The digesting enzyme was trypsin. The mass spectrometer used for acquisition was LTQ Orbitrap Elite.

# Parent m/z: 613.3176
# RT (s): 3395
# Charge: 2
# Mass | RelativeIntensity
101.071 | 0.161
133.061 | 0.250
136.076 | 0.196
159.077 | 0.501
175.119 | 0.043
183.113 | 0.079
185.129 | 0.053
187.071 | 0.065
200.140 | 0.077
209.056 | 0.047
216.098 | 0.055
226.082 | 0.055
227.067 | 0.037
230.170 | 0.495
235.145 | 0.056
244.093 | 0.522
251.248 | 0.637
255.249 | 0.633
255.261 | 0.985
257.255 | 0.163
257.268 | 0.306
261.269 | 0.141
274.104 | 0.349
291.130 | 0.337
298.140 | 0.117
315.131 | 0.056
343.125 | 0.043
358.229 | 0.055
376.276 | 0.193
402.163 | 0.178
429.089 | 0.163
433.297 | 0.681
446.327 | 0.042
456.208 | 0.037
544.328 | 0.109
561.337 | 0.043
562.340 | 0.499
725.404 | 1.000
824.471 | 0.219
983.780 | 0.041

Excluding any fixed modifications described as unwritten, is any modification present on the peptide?
Yes (a TMT 6/10/11-plex tag on K9).

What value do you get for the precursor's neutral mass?
1224.621 Da, found by subtracting 1.00728 from the m/z and multiplying the difference by 2.

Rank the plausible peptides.
SADQVYEGK(tmt) (prob. 99%)

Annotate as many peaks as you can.
* 101.07 = immonium Q
* 136.08 = immonium Y
* 159.08 = b2
* 187.07 = int. AD
* 216.10 = int. DQ-CO
* 230.17 = intact tag
* 244.09 = int. DQ
* 274.10 = b3
* 315.13 = int. ADQ
* 376.28 = y1
* 402.16 = b4
* 433.30 = y2
* 544.33 = y3-H2O
* 562.34 = y3
* 725.40 = y4
* 824.47 = y5

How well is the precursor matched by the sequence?
Calc. m/z 613.3167, error +1.4 ppm.

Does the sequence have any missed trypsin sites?
Count: 0.

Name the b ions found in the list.
b2, b3 and b4.

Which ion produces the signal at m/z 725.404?
At m/z 725.404: y4, corresponding to the last 4 residues (YEGK), charge 1+.